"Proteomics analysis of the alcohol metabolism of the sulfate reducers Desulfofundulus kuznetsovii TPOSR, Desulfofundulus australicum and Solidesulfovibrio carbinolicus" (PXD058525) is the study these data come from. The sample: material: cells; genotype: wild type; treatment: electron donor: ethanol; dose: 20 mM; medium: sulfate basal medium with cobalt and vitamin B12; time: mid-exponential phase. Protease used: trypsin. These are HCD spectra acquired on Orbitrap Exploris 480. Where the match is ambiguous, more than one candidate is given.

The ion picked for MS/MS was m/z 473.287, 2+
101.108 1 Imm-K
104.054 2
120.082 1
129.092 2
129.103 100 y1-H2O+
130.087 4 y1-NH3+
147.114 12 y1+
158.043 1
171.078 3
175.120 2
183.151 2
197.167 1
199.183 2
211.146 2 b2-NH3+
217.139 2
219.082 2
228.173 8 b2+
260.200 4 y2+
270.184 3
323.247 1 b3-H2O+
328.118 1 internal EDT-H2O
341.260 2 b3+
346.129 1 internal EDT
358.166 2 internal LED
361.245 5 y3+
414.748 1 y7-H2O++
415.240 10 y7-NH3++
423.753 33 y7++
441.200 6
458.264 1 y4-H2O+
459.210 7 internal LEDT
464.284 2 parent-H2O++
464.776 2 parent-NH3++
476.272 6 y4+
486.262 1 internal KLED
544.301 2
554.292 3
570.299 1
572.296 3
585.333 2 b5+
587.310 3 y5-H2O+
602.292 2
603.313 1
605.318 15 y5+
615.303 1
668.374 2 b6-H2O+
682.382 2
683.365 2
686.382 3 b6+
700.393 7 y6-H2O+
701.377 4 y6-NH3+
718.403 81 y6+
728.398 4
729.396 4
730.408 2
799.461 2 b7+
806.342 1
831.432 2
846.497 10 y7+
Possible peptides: {"VKLEDTIK": "firm"}
Elemental formula: C42H76N10O14; Monoisotopic mass: 944.5542 Da; Explained intensity: 85%; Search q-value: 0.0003; Precursor neutral mass: 944.559 Da; Termini: one end was not made by the enzyme; Stretches of unproven order: none